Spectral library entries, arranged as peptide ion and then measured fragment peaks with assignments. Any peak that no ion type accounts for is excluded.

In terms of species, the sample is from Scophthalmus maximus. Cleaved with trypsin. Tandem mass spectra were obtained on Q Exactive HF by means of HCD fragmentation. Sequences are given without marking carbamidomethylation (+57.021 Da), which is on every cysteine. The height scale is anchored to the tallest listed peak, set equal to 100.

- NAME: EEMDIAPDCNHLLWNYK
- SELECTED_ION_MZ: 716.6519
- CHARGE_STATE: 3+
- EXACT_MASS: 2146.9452
110.071 ... 18 Imm-H
129.102 ... 30 y1-18
130.086 ... 10 y1-17
136.076 ... 20 Imm-Y
147.113 ... 28 y1
201.124 ... 24 internal DI-28
213.086 ... 22 internal PD
229.119 ... 25 internal DI
231.097 ... 33 a2
241.082 ... 17 b2-18
247.075 ... 29 internal MD
251.151 ... 9 internal HL
259.092 ... 35 b2
310.176 ... 14 y2
360.161 ... 9 internal MDI
372.122 ... 12 b3-18
424.218 ... 14 y3
487.146 ... 30 b4-18
505.162 ... 8 b4
610.297 ... 14 y4
721.833 ... 11 y11-17^2
723.379 ... 14 y5
730.343 ... 100 y11^2
765.862 ... 55 y12^2
879.924 ... 9 y14^2
880.425 ... 11 y14^2 M+1
1459.694 ... 16 y11
Estimated probability: 90%

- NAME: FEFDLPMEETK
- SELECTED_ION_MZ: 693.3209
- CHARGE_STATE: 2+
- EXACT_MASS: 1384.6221
120.081 ... 97 Imm-F
129.102 ... 21 y1-18
147.113 ... 11 y1
183.150 ... 5 internal LP-28
211.144 ... 6 internal LP
248.161 ... 7 y2
249.124 ... 78 a2
263.104 ... 7 internal FD
277.118 ... 66 b2
359.190 ... 5 y3-18
392.146 ... 6 internal EFD
487.188 ... 8 internal PMEE
506.246 ... 7 y4
539.213 ... 11 b4
716.329 ... 7 y6-18
734.338 ... 100 y6
847.423 ... 32 y7
962.449 ... 31 y8
1109.520 ... 60 y9
1220.552 ... 5 y10-18
1238.561 ... 4 y10
Estimated probability: 99%

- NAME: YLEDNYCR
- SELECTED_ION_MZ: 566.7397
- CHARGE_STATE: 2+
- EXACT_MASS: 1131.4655
136.076 ... 99 Imm-Y
175.119 ... 10 y1
215.139 ... 4 internal LE-28
243.134 ... 3 internal LE
249.160 ... 72 a2
277.154 ... 16 b2
278.114 ... 2 internal NY
318.119 ... 2 y2-17
335.149 ... 5 y2
388.185 ... 2 b3-18
498.212 ... 4 y3
612.255 ... 21 y4
710.260 ... 2 y5-17
727.283 ... 31 y5
838.310 ... 8 y6-18
856.325 ... 100 y6
969.410 ... 24 y7
Estimated probability: 99%